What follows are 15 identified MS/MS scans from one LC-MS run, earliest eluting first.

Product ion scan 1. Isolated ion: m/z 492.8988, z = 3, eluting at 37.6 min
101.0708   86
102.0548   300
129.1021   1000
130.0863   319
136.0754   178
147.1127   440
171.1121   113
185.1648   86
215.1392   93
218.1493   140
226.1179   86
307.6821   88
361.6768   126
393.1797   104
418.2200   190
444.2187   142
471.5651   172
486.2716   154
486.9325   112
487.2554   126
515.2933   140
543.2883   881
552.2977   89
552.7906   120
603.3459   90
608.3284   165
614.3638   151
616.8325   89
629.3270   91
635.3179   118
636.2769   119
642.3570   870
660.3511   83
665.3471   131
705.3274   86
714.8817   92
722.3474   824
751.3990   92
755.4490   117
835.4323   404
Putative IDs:
#1 DM[Oxidation]NKHIDEVMTK (highly likely, 90%)
Ions assigned: imm. E (102.0548), y1-H2O (129.1021), y1-NH3 (130.0863), y1 (147.1127), y6++ (361.6768), y7++ (418.2200), y6 (722.3474), y7 (835.4323)

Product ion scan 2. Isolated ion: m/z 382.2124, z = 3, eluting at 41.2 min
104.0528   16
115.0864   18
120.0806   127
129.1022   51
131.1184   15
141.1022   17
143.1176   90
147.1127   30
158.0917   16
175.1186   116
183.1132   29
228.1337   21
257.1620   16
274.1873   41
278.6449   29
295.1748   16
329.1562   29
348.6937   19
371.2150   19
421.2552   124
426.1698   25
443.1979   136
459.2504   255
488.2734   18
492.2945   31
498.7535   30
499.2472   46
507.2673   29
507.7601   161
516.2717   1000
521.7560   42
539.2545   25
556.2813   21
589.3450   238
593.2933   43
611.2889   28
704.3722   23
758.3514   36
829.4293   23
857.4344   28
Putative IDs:
#1 INGRDPAFVR (almost certain, 99%)
Ions assigned: imm. F (120.0806), y1-NH3 (158.0917), y1 (175.1186), b2 (228.1337), a3 (257.1620), y2 (274.1873), b5++ (278.6449), y5++ (295.1748), int GRD (329.1562), y3 (421.2552), int NGRD (443.1979), y8++ (459.2504), y4 (492.2945), y9-H2O++ (507.2673), y9-NH3++ (507.7601), y9++ (516.2717), b5-NH3 (539.2545), b5 (556.2813), y5 (589.3450), y6 (704.3722)

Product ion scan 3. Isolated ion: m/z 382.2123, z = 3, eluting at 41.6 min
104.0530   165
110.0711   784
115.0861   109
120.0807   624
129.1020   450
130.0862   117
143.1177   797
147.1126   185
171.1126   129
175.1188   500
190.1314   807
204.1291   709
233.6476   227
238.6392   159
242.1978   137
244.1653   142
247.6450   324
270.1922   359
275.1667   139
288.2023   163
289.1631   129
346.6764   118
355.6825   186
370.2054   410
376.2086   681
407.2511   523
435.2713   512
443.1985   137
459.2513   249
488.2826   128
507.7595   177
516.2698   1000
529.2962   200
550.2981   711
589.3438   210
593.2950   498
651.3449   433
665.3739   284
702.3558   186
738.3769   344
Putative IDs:
#1 RLHSTDFIR (almost certain, 99%)
Ions assigned: imm. H (110.0711), imm. F (120.0807), y1 (175.1188), b3++ (204.1291), b4-H2O++ (238.6392), a2 (242.1978), b4++ (247.6450), b2 (270.1922), y2 (288.2023), b5-H2O++ (289.1631), b6-H2O++ (346.6764), b6++ (355.6825), p-H2O+++ (376.2086), b3 (407.2511), y3 (435.2713), y4 (550.2981), y5 (651.3449), y6 (738.3769)

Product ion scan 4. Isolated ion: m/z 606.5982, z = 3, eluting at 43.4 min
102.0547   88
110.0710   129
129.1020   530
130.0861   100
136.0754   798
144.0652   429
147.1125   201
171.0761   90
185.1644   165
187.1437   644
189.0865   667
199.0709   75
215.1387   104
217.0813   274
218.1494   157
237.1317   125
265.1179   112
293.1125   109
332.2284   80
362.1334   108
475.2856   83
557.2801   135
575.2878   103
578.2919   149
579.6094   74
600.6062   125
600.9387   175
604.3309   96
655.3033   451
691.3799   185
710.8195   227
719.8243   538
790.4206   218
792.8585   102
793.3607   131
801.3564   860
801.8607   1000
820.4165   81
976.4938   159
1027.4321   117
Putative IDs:
#1 DTYEC[Carbamidomethyl]AC[Carbamidomethyl]KWEEKAK (almost certain, 99%)
Ions assigned: imm. E (102.0547), y1-H2O (129.1020), y1-NH3 (130.0861), imm. Y (136.0754), y1 (147.1125), a2 (189.0865), b2-H2O (199.0709), b2 (217.0813), y2 (218.1494), int TY (265.1179), int YE (293.1125), b3-H2O (362.1334), y4 (475.2856), y9++ (575.2878), y5 (604.3309), y10++ (655.3033), y11-H2O++ (710.8195), y11++ (719.8243), y12++ (801.3564), y12++ 13C (801.8607)
Likely also present: TIDSHQDTEVLMDGKK/3 at m/z 606.30, with b2 (215.1387), y3 (332.2284), y5 (578.2919), y6 (691.3799), b9 (1027.4321)

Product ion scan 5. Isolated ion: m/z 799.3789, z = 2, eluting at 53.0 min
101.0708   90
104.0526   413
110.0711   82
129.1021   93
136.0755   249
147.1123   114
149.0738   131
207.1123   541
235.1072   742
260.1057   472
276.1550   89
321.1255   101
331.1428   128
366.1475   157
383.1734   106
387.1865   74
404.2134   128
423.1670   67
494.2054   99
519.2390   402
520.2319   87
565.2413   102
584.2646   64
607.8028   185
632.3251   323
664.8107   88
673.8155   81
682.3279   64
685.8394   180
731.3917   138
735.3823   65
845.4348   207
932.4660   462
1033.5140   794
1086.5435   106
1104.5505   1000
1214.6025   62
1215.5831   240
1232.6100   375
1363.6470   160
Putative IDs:
#1 AYMQATSNVIDQEK (almost certain, 99%)
Ions assigned: imm. Q (101.0708), imm. M (104.0526), y1-H2O (129.1021), imm. Y (136.0755), y1 (147.1123), a2 (207.1123), b2 (235.1072), int MQ (260.1057), y2 (276.1550), int MQA (331.1428), b3 (366.1475), y3-NH3 (387.1865), y3 (404.2134), int YMQ (423.1670), b4 (494.2054), y4 (519.2390), b5 (565.2413), y11-H2O++ (607.8028), y5 (632.3251), y12-NH3++ (673.8155), y12++ (682.3279), y6 (731.3917), y7 (845.4348), y8 (932.4660), y9 (1033.5140), y10-H2O (1086.5435), y10 (1104.5505), y11-H2O (1214.6025), y11-NH3 (1215.5831), y11 (1232.6100), y12 (1363.6470)

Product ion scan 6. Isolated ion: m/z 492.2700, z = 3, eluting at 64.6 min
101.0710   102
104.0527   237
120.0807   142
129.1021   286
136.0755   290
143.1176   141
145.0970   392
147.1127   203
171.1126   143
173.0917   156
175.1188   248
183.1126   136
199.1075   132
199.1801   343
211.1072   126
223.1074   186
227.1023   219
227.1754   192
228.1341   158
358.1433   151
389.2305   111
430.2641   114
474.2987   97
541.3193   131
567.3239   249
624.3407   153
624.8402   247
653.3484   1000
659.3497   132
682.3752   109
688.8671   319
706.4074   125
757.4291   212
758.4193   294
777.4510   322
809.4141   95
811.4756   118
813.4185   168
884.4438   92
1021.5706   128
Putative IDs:
#1 INPEMLPYLEKK (highly likely, 90%)
Ions assigned: imm. M (104.0527), y1-H2O (129.1021), imm. Y (136.0755), y1 (147.1127), b2-NH3 (211.1072), b2 (228.1341), int PEM (358.1433), y6++ (389.2305), y10++ (624.3407), y6 (777.4510), y8 (1021.5706)

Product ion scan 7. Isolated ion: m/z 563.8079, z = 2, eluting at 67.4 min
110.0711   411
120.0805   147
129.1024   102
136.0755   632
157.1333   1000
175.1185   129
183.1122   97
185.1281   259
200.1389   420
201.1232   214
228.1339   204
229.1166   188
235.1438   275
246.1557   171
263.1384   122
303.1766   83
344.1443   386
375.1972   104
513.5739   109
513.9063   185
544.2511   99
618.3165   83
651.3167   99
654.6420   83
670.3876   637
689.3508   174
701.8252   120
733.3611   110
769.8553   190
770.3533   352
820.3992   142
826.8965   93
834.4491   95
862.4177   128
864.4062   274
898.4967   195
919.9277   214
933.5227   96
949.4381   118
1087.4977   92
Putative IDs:
#1 VEDIPADVLR (highly likely, 90%)
Ions assigned: y1 (175.1185), a2 (201.1232), b2 (229.1166), b3 (344.1443), y6 (670.3876), y8 (898.4967)
Likely also present: ALNLDAIHDTVHEMAKDEAR/4 at m/z 563.03, with b2 (185.1281), y2 (246.1557), y3 (375.1972), y5 (618.3165), y6 (689.3508), y7 (820.3992), y8 (949.4381)

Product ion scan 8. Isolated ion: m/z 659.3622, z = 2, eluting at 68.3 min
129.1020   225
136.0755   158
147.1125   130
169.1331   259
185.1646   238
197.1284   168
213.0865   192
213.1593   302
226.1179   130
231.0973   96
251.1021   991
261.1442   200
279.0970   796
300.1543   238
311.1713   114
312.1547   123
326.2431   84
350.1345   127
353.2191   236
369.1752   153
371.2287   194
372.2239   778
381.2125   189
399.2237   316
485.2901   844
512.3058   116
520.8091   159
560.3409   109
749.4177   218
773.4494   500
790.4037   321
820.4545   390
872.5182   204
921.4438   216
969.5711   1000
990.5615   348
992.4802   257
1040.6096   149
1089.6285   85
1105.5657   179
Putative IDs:
#1 VIIAMGSVTEAAR (highly likely, 90%)
Ions assigned: a2 (185.1646), b2 (213.1593), b3 (326.2431), y8 (790.4037), y9 (921.4438), y10 (992.4802), y11 (1105.5657)

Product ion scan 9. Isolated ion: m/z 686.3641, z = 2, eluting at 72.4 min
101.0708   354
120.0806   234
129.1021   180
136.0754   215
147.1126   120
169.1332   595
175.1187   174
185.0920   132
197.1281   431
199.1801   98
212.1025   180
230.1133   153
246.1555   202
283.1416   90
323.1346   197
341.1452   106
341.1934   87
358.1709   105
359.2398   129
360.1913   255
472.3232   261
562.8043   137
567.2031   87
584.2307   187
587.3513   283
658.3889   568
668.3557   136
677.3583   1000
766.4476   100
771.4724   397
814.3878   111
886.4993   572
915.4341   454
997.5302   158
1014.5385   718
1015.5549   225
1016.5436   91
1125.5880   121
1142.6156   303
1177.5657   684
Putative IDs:
#1 QTQQDLADLIAR (almost certain, 99%)
Ions assigned: a1 (101.0708), y1 (175.1187), b2-H2O (212.1025), b2 (230.1133), y2 (246.1555), b3-NH3 (341.1452), b3 (358.1709), y3 (359.2398), y4 (472.3232), y10-H2O++ (562.8043), b5-NH3 (584.2307), y5 (587.3513), y6 (658.3889), p-H2O++ (677.3583), y7 (771.4724), y8 (886.4993), y9-NH3 (997.5302), y10-NH3 (1125.5880), y10 (1142.6156)

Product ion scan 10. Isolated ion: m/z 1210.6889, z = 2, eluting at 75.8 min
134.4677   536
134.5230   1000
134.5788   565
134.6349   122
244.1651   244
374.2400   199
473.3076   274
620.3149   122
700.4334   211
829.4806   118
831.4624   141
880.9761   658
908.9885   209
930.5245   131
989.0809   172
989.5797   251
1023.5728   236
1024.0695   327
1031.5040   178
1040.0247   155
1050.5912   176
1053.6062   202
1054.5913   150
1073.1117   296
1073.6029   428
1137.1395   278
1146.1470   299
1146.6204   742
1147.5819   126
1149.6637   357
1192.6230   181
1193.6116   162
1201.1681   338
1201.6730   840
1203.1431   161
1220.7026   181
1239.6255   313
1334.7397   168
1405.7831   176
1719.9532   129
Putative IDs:
#1 AIEEPLRQIVANAGKEGAVVVQK with an M+1 precursor (highly likely, 90%)
Ions assigned: y3 (374.2400), y4 (473.3076), y7 (700.4334), y8 (829.4806), y19++ (989.0809), y19++ 13C (989.5797), b20++ (1023.5728), b20++ 13C (1024.0695), b9 (1050.5912), y20++ (1053.6062), b21++ (1073.1117), b22++ (1137.1395), b10 (1149.6637), p-H2O++ (1201.1681), p-NH3++ (1201.6730), b11 (1220.7026), b12 (1334.7397), b13 (1405.7831), b16 (1719.9532)

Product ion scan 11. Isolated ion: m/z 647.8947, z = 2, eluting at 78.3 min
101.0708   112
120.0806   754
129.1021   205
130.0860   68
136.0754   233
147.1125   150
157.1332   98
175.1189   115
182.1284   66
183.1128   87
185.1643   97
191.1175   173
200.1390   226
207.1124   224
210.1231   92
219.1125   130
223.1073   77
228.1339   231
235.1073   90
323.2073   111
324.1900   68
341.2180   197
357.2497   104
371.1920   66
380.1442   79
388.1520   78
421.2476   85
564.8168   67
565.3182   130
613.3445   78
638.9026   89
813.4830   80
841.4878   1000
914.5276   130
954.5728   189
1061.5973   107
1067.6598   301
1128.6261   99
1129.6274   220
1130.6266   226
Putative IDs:
#1 QVIIPTNLQIR (highly likely, 90%)
Ions assigned: a1 (101.0708), y1 (175.1189), a2 (200.1390), b2-H2O (210.1231), b2 (228.1339), b3-H2O (323.2073), b3-NH3 (324.1900), b3 (341.2180), y7++ (421.2476), y7 (841.4878), y8 (954.5728), y9 (1067.6598)
Likely also present: SFFTNTIQPLK/2 at m/z 648.35, with y1 (147.1125), b2 (235.1073), y3 (357.2497), y7 (813.4830), y8 (914.5276), y9 (1061.5973)

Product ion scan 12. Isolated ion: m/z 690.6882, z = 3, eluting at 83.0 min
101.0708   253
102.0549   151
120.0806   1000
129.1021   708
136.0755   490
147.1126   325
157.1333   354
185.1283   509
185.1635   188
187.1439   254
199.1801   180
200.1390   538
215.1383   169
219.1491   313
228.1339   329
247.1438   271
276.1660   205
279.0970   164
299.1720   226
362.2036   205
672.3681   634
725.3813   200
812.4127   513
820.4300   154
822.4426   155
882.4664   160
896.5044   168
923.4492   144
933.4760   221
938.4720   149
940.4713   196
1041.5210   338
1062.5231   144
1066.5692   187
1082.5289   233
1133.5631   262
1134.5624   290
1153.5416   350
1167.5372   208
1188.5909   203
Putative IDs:
#1 LAVEGVNQAFTQSSYLTNK (highly likely, 90%)
Ions assigned: imm. Q (101.0708), imm. E (102.0549), imm. F (120.0806), y1-H2O (129.1021), imm. Y (136.0755), y1 (147.1126), a2 (157.1333), b2 (185.1283), y3 (362.2036), y6 (725.3813), y7 (812.4127), b9 (882.4664), y8-NH3 (923.4492), y8 (940.4713), y9 (1041.5210), y10 (1188.5909)

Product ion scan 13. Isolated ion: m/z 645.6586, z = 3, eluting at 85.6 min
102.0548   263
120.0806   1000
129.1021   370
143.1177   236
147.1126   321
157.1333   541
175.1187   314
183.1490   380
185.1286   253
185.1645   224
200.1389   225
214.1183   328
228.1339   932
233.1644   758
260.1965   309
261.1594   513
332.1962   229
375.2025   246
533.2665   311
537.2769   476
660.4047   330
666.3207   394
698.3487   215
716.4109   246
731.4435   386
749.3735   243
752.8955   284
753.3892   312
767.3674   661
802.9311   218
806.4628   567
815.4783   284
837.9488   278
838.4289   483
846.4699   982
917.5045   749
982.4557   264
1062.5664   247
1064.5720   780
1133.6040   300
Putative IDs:
#1 ALPIGPFEGAGSATESFQR (highly likely, 90%)
Ions assigned: imm. E (102.0548), imm. F (120.0806), a2 (157.1333), y1 (175.1187), b2 (185.1286), y4 (537.2769), y5 (666.3207), y6 (767.3674), y9 (982.4557)
Likely also present: LNFADASTALLR/2 at m/z 646.35, with b2 (228.1339), b3 (375.2025), y6 (660.4047), y7 (731.4435), y8 (846.4699), y9 (917.5045), y10 (1064.5720)

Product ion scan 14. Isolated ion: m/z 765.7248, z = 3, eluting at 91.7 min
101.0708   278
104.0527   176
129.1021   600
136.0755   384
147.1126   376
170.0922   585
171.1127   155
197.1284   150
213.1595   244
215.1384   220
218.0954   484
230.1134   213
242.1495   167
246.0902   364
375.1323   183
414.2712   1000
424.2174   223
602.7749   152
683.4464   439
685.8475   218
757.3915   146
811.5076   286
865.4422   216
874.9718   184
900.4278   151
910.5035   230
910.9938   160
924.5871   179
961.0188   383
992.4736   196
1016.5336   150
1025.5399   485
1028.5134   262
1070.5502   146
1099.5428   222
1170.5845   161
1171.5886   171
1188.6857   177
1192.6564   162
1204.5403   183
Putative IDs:
#1 NMETATDVAAVKEGVELIYNK (highly likely, 90%)
Ions assigned: imm. M (104.0527), y1-H2O (129.1021), imm. Y (136.0755), y1 (147.1126), a2 (218.0954), int VAA (242.1495), b2 (246.0902), b3 (375.1323), y3 (424.2174), y16++ (874.9718), y17++ (910.5035), y18++ (961.0188), y19-H2O++ (1016.5336), y19++ (1025.5399), y10 (1192.6564)
Likely also present: EIESRPVTSATQALQGLVPGLK/3 at m/z 765.42, with y4 (414.2712), y7 (683.4464), y8 (811.5076), y9 (924.5871), b10 (1070.5502), b11 (1171.5886)

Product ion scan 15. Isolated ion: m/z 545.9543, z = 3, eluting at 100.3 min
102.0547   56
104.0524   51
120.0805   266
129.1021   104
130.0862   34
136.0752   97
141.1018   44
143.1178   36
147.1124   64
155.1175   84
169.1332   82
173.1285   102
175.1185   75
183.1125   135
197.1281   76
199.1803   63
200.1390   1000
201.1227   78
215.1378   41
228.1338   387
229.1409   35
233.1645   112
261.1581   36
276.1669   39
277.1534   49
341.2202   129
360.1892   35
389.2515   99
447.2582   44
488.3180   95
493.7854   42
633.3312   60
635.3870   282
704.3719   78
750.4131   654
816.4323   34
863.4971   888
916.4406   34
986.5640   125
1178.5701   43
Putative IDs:
#1 TVAVSGFGNVAWGAATK (highly likely, 90%)
Ions assigned: imm. F (120.0805), y1-H2O (129.1021), y1-NH3 (130.0862), y1 (147.1124), a2 (173.1285), b2-H2O (183.1125), b2 (201.1227), y5 (447.2582), y6 (633.3312), y7 (704.3719)
Likely also present: NLLDFVITR/2 at m/z 545.82, with y1 (175.1185), b2 (228.1338), y2 (276.1669), b3 (341.2202), y3 (389.2515), y4 (488.3180), y5 (635.3870), y6 (750.4131), y7 (863.4971)

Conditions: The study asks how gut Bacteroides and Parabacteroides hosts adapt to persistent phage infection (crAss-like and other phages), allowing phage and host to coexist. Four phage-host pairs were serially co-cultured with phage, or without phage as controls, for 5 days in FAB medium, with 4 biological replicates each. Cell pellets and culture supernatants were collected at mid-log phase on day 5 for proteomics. The proteins underwent trypsin digestion. MS instrument: Orbitrap Exploris 480 | fragmentation: HCD.